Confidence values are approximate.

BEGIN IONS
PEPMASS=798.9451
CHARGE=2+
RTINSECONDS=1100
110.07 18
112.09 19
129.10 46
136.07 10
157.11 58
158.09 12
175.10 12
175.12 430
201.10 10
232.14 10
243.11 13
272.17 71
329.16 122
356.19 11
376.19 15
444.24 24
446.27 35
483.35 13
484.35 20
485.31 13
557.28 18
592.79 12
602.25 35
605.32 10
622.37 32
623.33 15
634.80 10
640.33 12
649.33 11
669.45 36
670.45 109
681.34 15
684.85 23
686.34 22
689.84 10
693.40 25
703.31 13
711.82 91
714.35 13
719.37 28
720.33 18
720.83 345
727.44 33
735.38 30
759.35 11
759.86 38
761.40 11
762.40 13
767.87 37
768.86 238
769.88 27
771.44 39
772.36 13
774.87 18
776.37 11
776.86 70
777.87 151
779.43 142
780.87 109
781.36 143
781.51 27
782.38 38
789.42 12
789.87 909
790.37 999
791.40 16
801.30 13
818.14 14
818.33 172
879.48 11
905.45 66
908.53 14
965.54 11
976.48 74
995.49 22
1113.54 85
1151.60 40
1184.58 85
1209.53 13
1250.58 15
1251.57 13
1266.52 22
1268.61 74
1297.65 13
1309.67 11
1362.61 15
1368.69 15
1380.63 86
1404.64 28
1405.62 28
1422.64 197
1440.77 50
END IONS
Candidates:
* RPVLASNAVGGESALR (fairly high, 90%)
Monoisotopic mass: 1595.8744 Da
Precursor mass error: +0.8 ppm
Matched intensity: 13%
Bonds covered: 6 of 15
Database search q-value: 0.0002
Source protein: enoyl-[acyl-carrier-protein] reductase (Amuc_1190, B2URD0)
Location: 213-228
Neutral mass: 1595.876 Da
Peak identities: R-NH3 immonium (112.09) | y1-H2O (157.11) | y1-NH3 (158.09) | y1 (175.12) | y4 (446.27) | y12-H2O^2 (557.28) | b9 (908.53) | b10 (965.54) | y12-H2O (1113.54) | b12 (1151.60) | b14 (1309.67) | y15 (1440.77)
Likely co-fragmented peptide: KTAIAHAWLTEGSGR, charge 2, m/z 799.43; its peaks: y2 (232.14) | y4 (376.19) | b5 (485.31) | b6 (622.37) | b7 (693.40) | y7 (719.37) | y9 (976.48) | y12 (1297.65) | y13 (1368.69)

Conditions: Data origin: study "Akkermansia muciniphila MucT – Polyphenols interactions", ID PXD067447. Sample organism: Akkermansia muciniphila ATCC BAA-835. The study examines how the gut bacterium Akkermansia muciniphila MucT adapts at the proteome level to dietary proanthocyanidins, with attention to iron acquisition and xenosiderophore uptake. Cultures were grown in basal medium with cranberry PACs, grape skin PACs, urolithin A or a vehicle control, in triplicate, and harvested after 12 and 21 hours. The sample: strain: MucT (ATCC BAA-835); material: cells; medium: basal medium; treatment: vehicle control; time: 12 h. The proteins were cleaved with trypsin. Recorded with HCD fragmentation (instrument: Orbitrap Exploris 480).